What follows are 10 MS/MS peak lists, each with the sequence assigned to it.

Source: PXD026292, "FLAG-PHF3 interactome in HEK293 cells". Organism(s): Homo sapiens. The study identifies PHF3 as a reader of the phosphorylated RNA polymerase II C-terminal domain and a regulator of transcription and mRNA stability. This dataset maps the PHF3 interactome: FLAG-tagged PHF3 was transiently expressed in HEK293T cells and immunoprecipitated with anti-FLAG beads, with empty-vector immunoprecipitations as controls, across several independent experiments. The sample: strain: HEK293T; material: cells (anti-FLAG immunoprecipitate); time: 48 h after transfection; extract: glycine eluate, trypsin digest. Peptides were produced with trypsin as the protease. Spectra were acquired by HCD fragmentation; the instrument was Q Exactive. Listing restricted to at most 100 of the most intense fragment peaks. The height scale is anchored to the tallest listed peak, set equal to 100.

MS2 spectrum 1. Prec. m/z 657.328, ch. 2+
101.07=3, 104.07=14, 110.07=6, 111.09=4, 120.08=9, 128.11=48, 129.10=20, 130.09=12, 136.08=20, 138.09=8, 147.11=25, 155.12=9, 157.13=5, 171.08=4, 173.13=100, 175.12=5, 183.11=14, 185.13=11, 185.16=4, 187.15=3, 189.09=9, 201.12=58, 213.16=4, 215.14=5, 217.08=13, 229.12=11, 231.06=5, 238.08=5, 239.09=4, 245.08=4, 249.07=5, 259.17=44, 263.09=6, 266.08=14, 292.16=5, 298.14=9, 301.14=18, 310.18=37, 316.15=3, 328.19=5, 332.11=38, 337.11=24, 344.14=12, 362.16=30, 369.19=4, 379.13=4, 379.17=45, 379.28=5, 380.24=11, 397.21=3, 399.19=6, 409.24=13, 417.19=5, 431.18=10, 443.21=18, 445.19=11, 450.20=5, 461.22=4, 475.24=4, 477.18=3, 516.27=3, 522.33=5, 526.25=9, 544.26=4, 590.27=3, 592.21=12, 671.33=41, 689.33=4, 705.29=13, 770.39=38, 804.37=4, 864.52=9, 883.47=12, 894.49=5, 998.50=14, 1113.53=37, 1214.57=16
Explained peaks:
147.11,y_1
310.18,y_2
409.24,y_3
522.33,y_4
671.33,y_5
770.39,y_6
883.47,y_7
998.50,y_8
1113.53,y_9
1214.57,y_10
201.12,b_2
316.15,b_3
431.18,b_4
544.26,b_5
129.10,y_1-H2O
130.09,y_1-NH3
292.16,y_2-H2O
183.11,b_2-H2O
298.14,b_3-H2O
526.25,b_5-H2O
173.13,a_2
185.16,int(LV-CO)
189.09,int(TD-CO)
213.16,int(LV)
217.08,int(TD)
229.12,int(DL)
231.06,int(DD)
249.07,int(VC[Methylthio])
263.09,int(C[Methylthio]L)
328.19,int(DLV)
332.11,int(TDD)
344.14,int(DDL)
362.16,int(LVC[Methylthio])
443.21,int(DDLV)
445.19,int(TDDL)
461.22,int(VC[Methylthio]LV)
475.24,int(LVC[Methylthio]L)
477.18,int(DLVC[Methylthio])
136.08,imm(Y)
Putative peptide: VTDDLVC[Methylthio]LVYK
Assignment confidence: confident, 99%
Modifications: methylthio (MMTS) blocking on C7
From protein: Signal recognition particle 9 kDa protein (SRP9, P49458)
Observed mass: 1312.641 Da
Order taken from the database: none

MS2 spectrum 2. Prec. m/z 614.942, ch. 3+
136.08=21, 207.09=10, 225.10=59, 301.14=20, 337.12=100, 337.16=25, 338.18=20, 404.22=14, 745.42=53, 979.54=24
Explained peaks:
404.22,y_4
745.42,y_7
979.54,y_9
225.10,b_2
338.18,b_3
207.09,b_2-H2O
Putative peptide: SHLLDC[Methylthio]C[Methylthio]PHDILAGTR
Assignment confidence: probable, 90%
Modifications: methylthio (MMTS) blocking on C6 and methylthio (MMTS) blocking on C7
From protein: Putative RNA-binding protein Luc7-like 1 (LUC7L, Q9NQ29)
Observed mass: 1841.804 Da
Order taken from the database: S1-H2, L4-C7, P8-H9, D10-L12, A13-R16

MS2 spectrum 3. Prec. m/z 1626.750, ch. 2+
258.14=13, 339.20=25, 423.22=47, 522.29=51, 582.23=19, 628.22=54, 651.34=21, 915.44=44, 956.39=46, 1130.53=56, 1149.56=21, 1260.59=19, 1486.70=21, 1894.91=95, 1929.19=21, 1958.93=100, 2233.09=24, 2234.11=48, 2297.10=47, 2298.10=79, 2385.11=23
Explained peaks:
423.22,y_3
522.29,y_4
651.34,y_5
915.44,y_7
1130.53,y_9
1486.70,y_12
2297.10,y_19
628.22,b_5
956.39,b_8
258.14,y_2-H2O
1894.91,y_16-CH4SO
2233.09,y_19-CH4SO
339.20,int(PLQ)
2234.11,y_19-CH4SO+i
2298.10,y_19+i
Putative peptide: GYEDYLQSPLQPLM[Oxidation]DNLESQTYEVFEK
Assignment confidence: probable, 90%
Modifications: oxidation on M14
From protein: Protein arginine N-methyltransferase 5 (PRMT5, O14744)
Observed mass: 3251.485 Da
Order taken from the database: G1-Y5, L6-S8, P9-D15, N16-E18, S19-Q20, T21-Y22, F25-K27

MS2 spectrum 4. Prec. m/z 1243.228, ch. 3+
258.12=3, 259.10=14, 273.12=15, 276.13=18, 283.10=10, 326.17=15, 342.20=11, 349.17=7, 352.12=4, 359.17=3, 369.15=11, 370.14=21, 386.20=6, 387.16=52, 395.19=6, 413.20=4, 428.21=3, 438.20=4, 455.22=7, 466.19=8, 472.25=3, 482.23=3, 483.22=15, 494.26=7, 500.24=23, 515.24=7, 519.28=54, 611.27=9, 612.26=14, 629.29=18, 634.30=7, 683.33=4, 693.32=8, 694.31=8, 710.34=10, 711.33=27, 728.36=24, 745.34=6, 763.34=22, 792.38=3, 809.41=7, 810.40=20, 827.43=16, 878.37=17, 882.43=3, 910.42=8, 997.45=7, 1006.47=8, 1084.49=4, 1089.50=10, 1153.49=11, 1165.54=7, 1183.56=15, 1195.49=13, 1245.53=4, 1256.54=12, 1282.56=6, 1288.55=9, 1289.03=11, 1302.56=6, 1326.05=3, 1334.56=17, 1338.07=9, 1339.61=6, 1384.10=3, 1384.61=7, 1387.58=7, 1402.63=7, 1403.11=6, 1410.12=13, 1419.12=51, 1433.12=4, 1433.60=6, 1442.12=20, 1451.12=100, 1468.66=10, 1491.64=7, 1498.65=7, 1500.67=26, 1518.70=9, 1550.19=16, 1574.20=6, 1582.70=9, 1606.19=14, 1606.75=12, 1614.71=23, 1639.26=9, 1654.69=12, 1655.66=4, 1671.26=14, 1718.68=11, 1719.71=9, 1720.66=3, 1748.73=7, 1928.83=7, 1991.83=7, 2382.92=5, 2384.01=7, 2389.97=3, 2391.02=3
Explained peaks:
349.17,y_3
519.28,y_5
634.30,y_6
763.34,y_7
878.37,y_8
1006.47,y_9
1153.49,y_10
1282.56,y_11
1718.68,y_15
1991.83,y_18
2389.97,y_22
1195.49,y_22(2+)
1288.55,y_24(2+)
1338.07,y_25(2+)
1451.12,y_27(2+)
1500.67,y_28(2+)
1550.19,y_29(2+)
1614.71,y_30(2+)
1671.26,y_31(2+)
259.10,b_3
387.16,b_4
500.24,b_5
629.29,b_6
728.36,b_7
827.43,b_8
745.34,y_7-H2O
1089.50,y_10-CH4SO
1654.69,y_15-CH4SO
1256.54,y_24-CH4SO(2+)
1419.12,y_27-CH4SO(2+)
1442.12,y_27-H2O(2+)
1468.66,y_28-CH4SO(2+)
1491.64,y_28-H2O(2+)
1606.19,y_30-NH3(2+)
369.15,b_4-H2O
370.14,b_4-NH3
482.23,b_5-H2O
483.22,b_5-NH3
611.27,b_6-H2O
612.26,b_6-NH3
710.34,b_7-H2O
711.33,b_7-NH3
809.41,b_8-H2O
810.40,b_8-NH3
359.17,a_4
472.25,a_5
273.12,int(SGQ)
326.17,int(VPE)
342.20,int(IEV)
386.20,int(SGQI)
413.20,int(PEVS)
428.21,int(GQIE)
Putative peptide: NSGQIEVVPEVSVSSSHSSVSSC[Methylthio]LEM[Oxidation]KDEDGLDSK
Assignment confidence: confident, 99%
Modifications: methylthio (MMTS) blocking on C23 and oxidation on M26
From protein: PHD finger protein 3 (PHF3, Q92576)
Observed mass: 3726.662 Da
Order taken from the database: N1-G3, P9-E10, S12-V13, S14-H17, S18-V20, S21-L24, G31-L32, D33-K35

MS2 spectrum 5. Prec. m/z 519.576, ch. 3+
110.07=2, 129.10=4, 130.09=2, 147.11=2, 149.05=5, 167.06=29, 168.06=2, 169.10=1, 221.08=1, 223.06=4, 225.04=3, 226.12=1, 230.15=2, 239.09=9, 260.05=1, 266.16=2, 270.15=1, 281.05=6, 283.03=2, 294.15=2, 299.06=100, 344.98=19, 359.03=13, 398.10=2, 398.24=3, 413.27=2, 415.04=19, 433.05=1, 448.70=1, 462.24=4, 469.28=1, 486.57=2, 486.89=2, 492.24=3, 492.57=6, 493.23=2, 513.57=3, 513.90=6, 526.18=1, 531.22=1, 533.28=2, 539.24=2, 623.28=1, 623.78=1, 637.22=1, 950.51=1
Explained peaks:
147.11,y_1
294.15,y_2
462.24,y_4
533.28,y_5
448.70,b_7(2+)
129.10,y_1-H2O
130.09,y_1-NH3
230.15,y_2-CH4SO
398.24,y_4-CH4SO
950.51,y_9-CH4SO
260.05,b_2-H2O
398.10,b_3-NH3
526.18,b_4-NH3
539.24,b_9-H2O(2+)
623.28,b_11-H2O(2+)
623.78,b_11-NH3(2+)
513.57,parent-H2O(3+)
513.90,parent-NH3(3+)
110.07,imm(H)
Putative peptide: QC[Methylthio]HKPQQQAPAM[Oxidation]K
Assignment confidence: probable, 90%
Modifications: methylthio (MMTS) blocking on C2 and oxidation on M12
From protein: PHD finger protein 3 (PHF3, Q92576)
Observed mass: 1555.706 Da
Order taken from the database: Q1-Q7, P10-A11

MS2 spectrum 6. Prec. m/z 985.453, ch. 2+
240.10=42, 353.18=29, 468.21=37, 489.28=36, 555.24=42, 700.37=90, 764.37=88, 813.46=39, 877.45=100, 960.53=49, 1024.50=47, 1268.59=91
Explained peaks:
489.28,y_4
764.37,y_6
877.45,y_7
1024.50,y_8
1268.59,y_10
240.10,b_2
353.18,b_3
468.21,b_4
555.24,b_5
700.37,y_6-CH4SO
813.46,y_7-CH4SO
960.53,y_8-CH4SO
Putative peptide: [Gln->pyro-Glu]-QQLDSFDEFIQM[Oxidation]SVQR
Assignment confidence: confident, 99%
Modifications: cyclisation to pyroglutamate on the N-terminus and oxidation on M12
From protein: DNA-directed RNA polymerase II subunit RPB2 (POLR2B, P30876)
Observed mass: 1968.891 Da
Order taken from the database: Q1-Q2, D7-E8, Q11-M12, S13-R16

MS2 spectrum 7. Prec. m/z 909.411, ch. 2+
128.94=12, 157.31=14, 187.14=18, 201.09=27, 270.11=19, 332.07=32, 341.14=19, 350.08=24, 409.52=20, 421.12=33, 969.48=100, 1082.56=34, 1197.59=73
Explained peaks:
969.48,y_8
1082.56,y_9
1197.59,y_10
201.09,b_2
350.08,b_3
421.12,b_4
332.07,b_3-H2O
Putative peptide: [Acetyl]-ASC[Methylthio]ASIDIEDATQHLR
Assignment confidence: probable, 90%
Modifications: acetylation on the N-terminus and methylthio (MMTS) blocking on C3
From protein: Enhancer of mRNA-decapping protein 4 (EDC4, Q6P2E9)
Observed mass: 1816.807 Da
Order taken from the database: A1-S2, S5-I6, E9-R16

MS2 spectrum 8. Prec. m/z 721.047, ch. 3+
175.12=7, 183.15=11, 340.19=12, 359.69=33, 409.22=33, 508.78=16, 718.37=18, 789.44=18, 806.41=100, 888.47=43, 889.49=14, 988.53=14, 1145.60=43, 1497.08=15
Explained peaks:
175.12,y_1
806.41,y_8
1145.60,y_11
718.37,b_8
359.69,b_8(2+)
409.22,b_9(2+)
508.78,b_11(2+)
340.19,int(PLE)
Putative peptide: GHGRPAAAVAQPLEPGPGPPER
Assignment confidence: probable, 90%
Modifications: none
From protein: BTB/POZ domain-containing protein KCTD2 (KCTD2, Q14681)
Observed mass: 2160.119 Da
Order taken from the database: G1-A8, A10-Q11, P12-E14, P15-E21

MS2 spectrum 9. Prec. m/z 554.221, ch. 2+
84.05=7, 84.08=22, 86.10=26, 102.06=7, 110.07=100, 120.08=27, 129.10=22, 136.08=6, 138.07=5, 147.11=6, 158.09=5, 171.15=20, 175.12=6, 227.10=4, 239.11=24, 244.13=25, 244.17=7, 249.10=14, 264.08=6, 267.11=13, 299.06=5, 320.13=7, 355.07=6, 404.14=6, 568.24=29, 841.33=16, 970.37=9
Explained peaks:
175.12,y_1
568.24,y_4
841.33,y_7
970.37,y_8
267.11,b_2
158.09,y_1-NH3
404.14,y_3-NH3
249.10,b_2-H2O
320.13,b_3-H2O
239.11,a_2
84.05,imm(E-H2O)
102.06,imm(E)
110.07,imm(H)
120.08,imm(F)
Putative peptide: HEASDFPC[Methylthio]R
Assignment confidence: confident, 99%
Modifications: methylthio (MMTS) blocking on C8
From protein: Tyrosine-protein phosphatase non-receptor type 1 (PTPN1, P18031)
Observed mass: 1106.427 Da
Order taken from the database: A3-D5, F6-C8

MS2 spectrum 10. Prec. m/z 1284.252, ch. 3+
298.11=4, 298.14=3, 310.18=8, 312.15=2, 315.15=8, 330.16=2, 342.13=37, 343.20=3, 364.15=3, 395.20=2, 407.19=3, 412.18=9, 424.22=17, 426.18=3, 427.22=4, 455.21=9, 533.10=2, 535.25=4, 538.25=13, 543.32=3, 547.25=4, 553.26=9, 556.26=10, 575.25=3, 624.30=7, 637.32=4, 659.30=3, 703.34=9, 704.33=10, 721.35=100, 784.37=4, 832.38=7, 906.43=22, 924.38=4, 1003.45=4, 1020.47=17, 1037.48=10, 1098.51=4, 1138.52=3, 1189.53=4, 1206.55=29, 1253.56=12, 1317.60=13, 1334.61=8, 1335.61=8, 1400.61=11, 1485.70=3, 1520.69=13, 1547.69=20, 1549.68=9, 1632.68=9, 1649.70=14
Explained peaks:
310.18,y_2
424.22,y_3
553.26,y_4
624.30,y_5
721.35,y_6
906.43,y_8
1020.47,y_9
1206.55,y_10
1334.61,y_11
1520.69,y_12
1649.70,y_13
343.20,b_3
543.32,b_5
924.38,b_8
1037.48,b_9
1138.52,b_10
1253.56,b_11
1400.61,b_12
1547.69,b_13
407.19,y_3-NH3
535.25,y_4-H2O
703.34,y_6-H2O
704.33,y_6-NH3
832.38,y_7-NH3
1003.45,y_9-NH3
1189.53,y_10-NH3
1317.60,y_11-NH3
659.30,y_11-NH3(2+)
1632.68,y_13-NH3
312.15,int(ITD-H2O)
315.15,int(WQ)
330.16,int(ITD)
342.13,int(PED)
364.15,int(TDF)
412.18,int(PAEN)
455.21,int(PEDI)
556.26,int(PEDIT)
575.25,int(PAENY)
1335.61,y_11+i
Putative peptide: DKVSLTC[Methylthio]MITDFFPEDITVEWQWNGQPAENYK
Assignment confidence: confident, 99%
Modifications: methylthio (MMTS) blocking on C7
Observed mass: 3849.734 Da
Order taken from the database: D1-V3, S4-L5, T6-M8, P14-V19, G25-Q26, Y31-K32